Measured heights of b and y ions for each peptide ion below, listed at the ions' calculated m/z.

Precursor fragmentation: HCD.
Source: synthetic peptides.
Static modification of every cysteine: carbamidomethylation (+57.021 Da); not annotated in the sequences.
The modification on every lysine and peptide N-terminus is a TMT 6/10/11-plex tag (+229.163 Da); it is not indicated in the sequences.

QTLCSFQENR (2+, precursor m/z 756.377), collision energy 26
289.16=999 (y2)
1154.53=889 (y9)
1223.59=789 (b8)
358.23=779 (b1)
175.12=739 (y1)
966.49=400 (b6)
1094.55=390 (b7)
459.28=370 (b2)
572.36=370 (b3)
940.39=360 (y7)
819.42=350 (b5)
1053.48=320 (y8)
732.39=310 (b4)
418.20=190 (y3)
780.36=170 (y6)
693.33=160 (y5)

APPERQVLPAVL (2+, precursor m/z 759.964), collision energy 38
301.21=999 (b1)
1218.72=779 (y11)
644.88=759 (b10(2+))
560.84=440 (b8(2+))
694.42=340 (b11(2+))
609.36=290 (b9(2+))
504.30=270 (b7(2+))
399.26=230 (y4)
609.86=200 (y11(2+))
1120.67=190 (b8)
231.17=180 (y2)
561.34=170 (y10(2+))
1121.67=160 (y10)
454.76=130 (b6(2+))
624.36=110 (b4)
302.21=80 (y3)
895.57=80 (y8)
398.26=70 (b2)
1007.58=70 (b7)
1288.76=60 (b10)
512.34=30 (y5)
132.10=20 (y1)
780.46=20 (b5)
908.52=20 (b6)

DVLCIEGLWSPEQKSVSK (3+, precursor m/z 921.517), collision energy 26
680.91=999 (y8(2+))
902.52=708 (y12(2+))
724.43=696 (y9(2+))
817.47=493 (y10(2+))
567.87=354 (y6(2+))
557.35=291 (b3)
959.51=253 (b6)
967.04=253 (y13(2+))
444.27=228 (b2)
1103.60=215 (y15(2+))
1160.14=215 (y16(2+))
1129.61=202 (b8)
345.20=190 (b1)
649.41=190 (y4)
830.46=190 (b5)
463.31=164 (y2)
1023.59=152 (y14(2+))
376.28=126 (y1)
1057.57=126 (b14(2+))
717.38=114 (b4)
1360.82=114 (y8)
503.84=101 (y5(2+))
1016.53=101 (b7)
1150.62=89 (b16(2+))
1315.69=89 (b9)
562.38=76 (y3)
1402.72=76 (b10)
874.01=63 (y11(2+))
1209.68=51 (y17(2+))

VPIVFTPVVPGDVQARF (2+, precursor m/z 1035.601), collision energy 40
329.24=999 (b1)
620.35=709 (y5)
1184.64=500 (y11)
889.45=290 (y8)
1741.96=290 (y16)
539.38=230 (b3)
638.44=190 (b4)
1432.76=170 (y13)
1285.69=150 (y12)
426.29=130 (b2)
785.51=110 (b5)
1531.83=90 (y14)
886.56=80 (b6)
988.52=80 (y9)
521.28=40 (y4)
322.19=30 (y2)
393.22=30 (y3)
735.38=30 (y6)
1082.68=30 (b8)
1087.59=30 (y10)
792.40=20 (y7)
1181.75=20 (b9)
1644.91=20 (y15)

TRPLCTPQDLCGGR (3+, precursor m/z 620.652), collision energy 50
562.28=999 (y5)
175.12=935 (y1)
902.41=361 (y8)
331.22=319 (b1)
449.19=298 (y4)
677.30=276 (y6)
289.16=255 (y3)
479.77=255 (b6(2+))
649.84=255 (b9(2+))
244.16=149 (b2(2+))
429.25=149 (b5(2+))
805.36=149 (y7)
349.23=128 (b4(2+))
487.32=128 (b2)
232.14=106 (y2)
592.33=106 (b8(2+))
697.46=64 (b4)
958.53=64 (b6)
1298.67=64 (b9)
292.69=42 (b3(2+))
857.49=42 (b5)
1003.46=42 (y9)
1163.49=42 (y10)
528.30=21 (b7(2+))
1373.63=21 (y12)

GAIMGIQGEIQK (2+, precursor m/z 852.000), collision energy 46
358.23=999 (b2)
471.31=529 (b3)
287.19=480 (b1)
659.37=470 (b5)
602.35=320 (b4)
376.28=240 (y1)
504.33=140 (y2)
772.46=100 (b6)
617.42=70 (y3)
900.52=50 (b7)
803.48=40 (y5)
957.54=40 (b8)
1086.58=30 (b9)
746.46=10 (y4)
931.54=10 (y6)

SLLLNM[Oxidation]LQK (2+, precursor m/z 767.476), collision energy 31
543.37=999 (b3)
430.29=725 (b2)
656.45=704 (b4)
376.28=599 (y1)
317.20=431 (b1)
504.33=421 (y2)
770.50=421 (b5)
617.42=337 (y3)
878.50=337 (y5)
991.58=273 (y6)
1104.66=179 (y7)
917.53=147 (b6)
764.45=137 (y4)
1158.68=126 (b8)
1030.62=116 (b7)
1217.75=95 (y8)
609.38=11 (y8(2+))

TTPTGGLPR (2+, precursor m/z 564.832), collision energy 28
857.49=999 (b7)
331.22=888 (b1)
697.40=755 (y7)
432.27=733 (b2)
175.12=466 (y1)
798.45=466 (y8)
272.17=444 (y2)
744.41=377 (b6)
954.55=89 (b8)
499.30=67 (y5)
630.37=67 (b4)
385.26=44 (y3)
442.28=44 (y4)
600.35=44 (y6)
687.39=44 (b5)
349.20=22 (y7(2+))

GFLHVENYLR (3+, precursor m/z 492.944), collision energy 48
434.26=999 (b2)
547.34=549 (b3)
287.19=430 (b1)
175.12=230 (y1)
694.35=120 (y5)
342.71=80 (b4(2+))
565.31=80 (y4)
793.42=70 (y6)
288.20=60 (y2)
451.27=40 (y3)
684.40=30 (b4)
930.48=10 (y7)

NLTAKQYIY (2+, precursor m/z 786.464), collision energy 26
695.93=999 (b8(2+))
639.38=649 (b7(2+))
557.85=230 (b6(2+))
1115.63=110 (y7)
558.34=100 (b3)
344.21=90 (b1)
457.30=80 (b2)
493.82=70 (b5(2+))
1228.71=70 (y8)
943.55=60 (y5)
1014.58=60 (y6)
629.38=50 (b4)
986.64=30 (b5)
1114.70=10 (b6)

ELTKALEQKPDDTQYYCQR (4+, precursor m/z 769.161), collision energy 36
647.73=999 (b11(3+))
686.42=889 (b8(2+))
686.07=879 (b12(3+))
1018.44=659 (y7)
1133.47=539 (y8)
1345.55=470 (y10)
577.03=430 (b9(3+))
762.44=350 (b14(3+))
816.79=260 (b15(3+))
175.12=240 (y1)
622.39=240 (b7(2+))
967.18=220 (b18(3+))
557.87=180 (b6(2+))
501.32=160 (b5(2+))
359.21=140 (b1)
465.80=130 (b4(2+))
789.33=100 (y5)
871.15=100 (b16(3+))
626.27=90 (y4)
905.81=90 (y18(3+))
915.94=90 (y12(2+))
472.30=80 (b2)
719.75=80 (b13(3+))
917.39=80 (y6)
980.46=80 (y13(2+))
851.91=70 (y11(2+))
868.12=70 (y17(3+))
1072.52=70 (y15(2+))
463.21=60 (y3)
1037.00=60 (y14(2+))
303.18=50 (y2)
834.43=50 (y16(3+))
924.49=50 (b17(3+))
573.34=40 (b3)
865.04=40 (b9(2+))
1028.60=40 (b12(2+))
1114.72=40 (b6)
1143.15=30 (b14(2+))
1224.68=30 (b15(2+))
1248.49=30 (y9)
673.28=20 (y10(2+))
1243.77=20 (b7)
609.38=10 (b10(3+))

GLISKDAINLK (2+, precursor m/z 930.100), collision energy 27
787.52=999 (y5)
1072.68=749 (b6)
376.28=500 (y1)
603.40=375 (y3)
489.36=250 (y2)
513.36=250 (b3)
673.92=250 (y8(2+))
742.47=250 (b10(2+))
902.55=250 (y6)
400.28=125 (b2)
536.84=125 (b6(2+))
957.65=125 (b5)
1256.80=125 (b8)
1483.92=125 (b10)

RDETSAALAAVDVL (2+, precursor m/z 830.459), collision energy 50
480.75=999 (b7(2+))
960.49=430 (b7)
889.46=390 (b6)
537.29=220 (b8(2+))
386.27=190 (b1)
501.30=180 (b2)
818.42=180 (b5)
231.17=140 (y2)
630.34=90 (b3)
132.10=60 (y1)
1073.58=60 (b8)
572.81=50 (b9(2+))
715.38=40 (b12(2+))
731.39=30 (b4)
1144.62=20 (b9)

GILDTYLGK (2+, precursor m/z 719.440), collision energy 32
628.39=999 (b4)
810.49=619 (y5)
433.30=460 (y2)
400.28=440 (b2)
513.36=270 (b3)
546.38=260 (y3)
1038.60=240 (y7)
709.44=230 (y4)
729.43=210 (b5)
287.19=200 (b1)
925.52=200 (y6)
892.50=190 (b6)
376.28=180 (y1)
1005.58=180 (b7)
1062.60=50 (b8)
1151.69=50 (y8)